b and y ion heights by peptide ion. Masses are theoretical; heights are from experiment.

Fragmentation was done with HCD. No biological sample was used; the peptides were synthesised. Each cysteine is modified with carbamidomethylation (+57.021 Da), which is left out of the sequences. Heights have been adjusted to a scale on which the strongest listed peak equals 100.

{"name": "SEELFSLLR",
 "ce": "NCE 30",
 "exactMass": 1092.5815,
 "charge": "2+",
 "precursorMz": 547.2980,
 "peak_list": {"175.119": [11, "y1"],"217.082": [87, "b2"],"288.203": [10, "y2"],"318.197": [4, "y5++"],"346.124": [61, "b3"],"401.287": [10, "y3"],"459.209": [11, "b4"],"488.319": [52, "y4"],"635.388": [100, "y5"],"748.472": [53, "y6"],"877.514": [73, "y7"],"1006.557": [1, "y8"]}}

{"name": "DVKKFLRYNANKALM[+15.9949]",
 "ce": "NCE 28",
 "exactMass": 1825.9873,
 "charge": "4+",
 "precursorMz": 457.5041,
 "peak_list": {"166.053": [100, "y1"],"215.103": [11, "b2"],"279.137": [16, "y2"],"332.178": [5, "y6++"],"388.889": [11, "b9+++"],"412.568": [11, "b10+++"],"478.269": [32, "y4"],"516.960": [47, "b13+++"],"525.808": [11, "b8++"],"538.305": [42, "y13+++"],"554.654": [26, "b14+++"],"571.327": [11, "y14+++"],"582.830": [47, "b9++"],"592.312": [37, "y5"],"605.324": [16, "y10++"],"618.348": [32, "b10++"],"675.370": [11, "b11++"],"678.858": [11, "y11++"],"739.417": [11, "b12++"],"774.936": [11, "b13++"]}}

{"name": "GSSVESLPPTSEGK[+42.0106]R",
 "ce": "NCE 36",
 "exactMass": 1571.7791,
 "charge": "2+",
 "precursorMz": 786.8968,
 "peak_list": {"175.119": [3, "y1"],"402.246": [6, "y3"],"408.714": [3, "y7++"],"457.241": [9, "y8++"],"531.289": [1, "y4"],"618.321": [3, "y5"],"719.368": [2, "y6"],"757.373": [1, "b8"],"816.421": [9, "y7"],"913.474": [100, "y8"],"1026.558": [5, "y9"],"1113.590": [11, "y10"],"1242.632": [7, "y11"]}}

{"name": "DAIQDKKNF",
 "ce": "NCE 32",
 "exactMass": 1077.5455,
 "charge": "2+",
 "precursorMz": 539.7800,
 "peak_list": {"166.086": [15, "y1"],"187.071": [100, "b2"],"280.129": [28, "y2"],"300.155": [33, "b3"],"390.206": [28, "y6++"],"428.214": [14, "b4"],"446.748": [56, "y7++"],"457.241": [34, "b8++"],"482.267": [51, "y8++"],"536.319": [37, "y4"],"651.346": [72, "y5"],"779.405": [84, "y6"],"799.431": [56, "b7"],"892.489": [25, "y7"]}}

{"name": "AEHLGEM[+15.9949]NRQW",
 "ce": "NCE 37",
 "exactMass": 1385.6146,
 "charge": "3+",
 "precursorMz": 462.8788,
 "peak_list": {"201.087": [11, "b2"],"205.097": [15, "y1"],"319.151": [3, "b6++"],"333.156": [2, "y2"],"338.146": [100, "b3"],"392.668": [1, "b7++"],"451.230": [20, "b4"],"489.257": [16, "y3"],"508.251": [22, "b5"],"527.740": [6, "b9++"],"591.770": [2, "b10++"],"603.300": [33, "y4"],"637.294": [27, "b6"],"750.335": [4, "y5"],"784.329": [2, "b7"],"936.399": [2, "y7"]}}

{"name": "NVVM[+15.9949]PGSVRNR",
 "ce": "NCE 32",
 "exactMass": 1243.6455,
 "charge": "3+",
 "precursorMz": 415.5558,
 "peak_list": {"175.119": [8, "y1"],"214.119": [17, "b2"],"289.162": [3, "y2"],"313.187": [3, "b3"],"344.696": [3, "y6++"],"393.222": [100, "y7++"],"466.740": [32, "y8++"],"516.274": [53, "y9++"],"565.809": [4, "y10++"],"688.385": [3, "y6"],"785.438": [21, "y7"]}}